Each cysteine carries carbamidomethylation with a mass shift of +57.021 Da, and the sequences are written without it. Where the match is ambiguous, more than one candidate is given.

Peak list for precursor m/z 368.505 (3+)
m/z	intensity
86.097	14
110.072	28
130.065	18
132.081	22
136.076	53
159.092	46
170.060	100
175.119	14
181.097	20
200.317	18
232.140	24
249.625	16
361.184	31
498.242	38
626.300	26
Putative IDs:
- WYQQHEGR - 99%
Modified residues: none | Calculated mass: 1102.4944 Da | Intensity explained: 63% | Cleavages seen: 5 of 7 | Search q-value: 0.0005 | Neutral mass: 1102.493 Da | Cleavage: one end was not made by the enzyme | Order taken from the database: W1-Q3
Interpreted peaks:
| m/z | ion |
|---|---|
| 175.119 | y1 |
| 232.140 | y2 |
| 361.184 | y3 |
| 181.097 | y3^2 |
| 498.242 | y4 |
| 249.625 | y4^2 |
| 626.300 | y5 |
| 110.072 | immonium H |
| 136.076 | immonium Y |
| 159.092 | immonium W |

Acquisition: Organism: Rattus norvegicus. The enzyme used for digestion was trypsin.